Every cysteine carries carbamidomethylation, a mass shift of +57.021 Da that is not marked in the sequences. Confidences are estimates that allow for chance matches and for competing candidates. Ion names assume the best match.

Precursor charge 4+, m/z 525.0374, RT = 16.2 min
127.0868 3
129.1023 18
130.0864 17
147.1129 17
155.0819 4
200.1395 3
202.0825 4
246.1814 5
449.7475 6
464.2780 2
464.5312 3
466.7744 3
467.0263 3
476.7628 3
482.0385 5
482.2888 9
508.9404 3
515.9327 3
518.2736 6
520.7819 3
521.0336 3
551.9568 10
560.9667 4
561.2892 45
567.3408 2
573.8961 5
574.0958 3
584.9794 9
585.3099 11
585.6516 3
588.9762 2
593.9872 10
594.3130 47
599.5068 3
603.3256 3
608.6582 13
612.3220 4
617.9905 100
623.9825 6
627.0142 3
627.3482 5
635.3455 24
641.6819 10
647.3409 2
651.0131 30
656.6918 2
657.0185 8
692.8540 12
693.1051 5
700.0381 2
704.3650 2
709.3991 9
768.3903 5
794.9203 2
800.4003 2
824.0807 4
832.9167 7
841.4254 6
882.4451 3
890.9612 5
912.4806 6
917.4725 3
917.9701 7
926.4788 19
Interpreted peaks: y1-H2O 129.1023, y1-NH3 130.0864, y1 147.1129, b2 202.0825, y2 246.1814, b8++ 449.7475, b14+++ 518.2736, precursor-NH3++++ 520.7819, precursor-NH3++++ M+1 521.0336, b15+++ 561.2892, b16+++ 594.3130, b17+++ 617.9905, b12-NH3++ 647.3409, b18+++ 651.0131, b13-NH3++ 704.3650, b14-NH3++ 768.3903, b15-NH3++ 832.9167, b15++ 841.4254, b16-NH3++ 882.4451, b16++ 890.9612, b17-H2O++ 917.4725, b17-NH3++ 917.9701, b17++ 926.4788
Call: SNVVRARDNARANQEVAVK (prob. 90%)
Elemental formula: C85H149N33O29
Explained intensity: 61%
Bond coverage: 7 of 18
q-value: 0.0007
Protein match: Serine/threonine-protein kinase PRP4 homolog (PRP4K, Q13523)
Protein's organism: Homo sapiens
Measured neutral mass: 2096.120 Da
Specificity: one end was not made by the enzyme
Residues whose order the peaks leave open: S1-N2, V3-D8, N9-Q14

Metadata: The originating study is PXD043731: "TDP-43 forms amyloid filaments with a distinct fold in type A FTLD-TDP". The biological material was derived from Homo sapiens. The peptides result from digestion with chymotrypsin. Fragmentation: HCD; instrument: Orbitrap Eclipse.